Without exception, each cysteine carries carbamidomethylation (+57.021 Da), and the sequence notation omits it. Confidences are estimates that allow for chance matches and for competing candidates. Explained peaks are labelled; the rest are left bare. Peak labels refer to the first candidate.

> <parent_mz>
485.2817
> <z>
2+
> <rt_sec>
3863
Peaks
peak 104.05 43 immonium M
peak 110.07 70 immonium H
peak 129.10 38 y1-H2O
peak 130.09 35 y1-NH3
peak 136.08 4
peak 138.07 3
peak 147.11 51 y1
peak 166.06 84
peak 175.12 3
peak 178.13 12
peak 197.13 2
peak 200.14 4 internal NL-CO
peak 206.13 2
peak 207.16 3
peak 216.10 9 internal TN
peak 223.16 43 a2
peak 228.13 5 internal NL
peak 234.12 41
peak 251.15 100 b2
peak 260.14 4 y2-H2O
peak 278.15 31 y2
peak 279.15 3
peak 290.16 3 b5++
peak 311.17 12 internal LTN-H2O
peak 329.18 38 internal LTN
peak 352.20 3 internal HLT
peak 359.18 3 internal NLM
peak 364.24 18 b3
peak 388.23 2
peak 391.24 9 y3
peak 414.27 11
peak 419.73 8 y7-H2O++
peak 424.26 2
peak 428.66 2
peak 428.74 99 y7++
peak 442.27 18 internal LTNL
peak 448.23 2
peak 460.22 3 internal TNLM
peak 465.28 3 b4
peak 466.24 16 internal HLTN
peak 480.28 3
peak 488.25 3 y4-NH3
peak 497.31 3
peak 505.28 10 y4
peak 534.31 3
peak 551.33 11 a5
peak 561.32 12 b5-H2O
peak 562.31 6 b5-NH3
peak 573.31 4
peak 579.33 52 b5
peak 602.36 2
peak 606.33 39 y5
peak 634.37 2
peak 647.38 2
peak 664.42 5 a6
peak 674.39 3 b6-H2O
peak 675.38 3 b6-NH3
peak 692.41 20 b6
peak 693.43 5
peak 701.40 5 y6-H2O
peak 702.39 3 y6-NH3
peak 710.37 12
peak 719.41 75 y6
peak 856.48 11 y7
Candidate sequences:
* IHLTNLMK, near certain, 99%
Modified residues: none; Chemical formula: C43H76N12O11S; Theoretical neutral mass: 968.5477 Da; Error: +1.2 ppm; Cleavages seen: 7 of 7; Order not fixed by the main ion series: none

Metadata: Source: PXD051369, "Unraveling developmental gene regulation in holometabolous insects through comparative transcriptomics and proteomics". Taxonomy: Bombyx mori. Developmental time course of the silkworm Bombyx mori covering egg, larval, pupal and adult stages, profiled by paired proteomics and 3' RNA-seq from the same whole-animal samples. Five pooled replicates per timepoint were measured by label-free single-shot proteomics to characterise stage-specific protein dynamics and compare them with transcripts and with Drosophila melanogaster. Sample conditions: material: whole animal; time: pupa, day 3 post-pupation; stage: pupa. Protease: trypsin. Spectra were acquired by HCD fragmentation; the instrument was Orbitrap Exploris 480.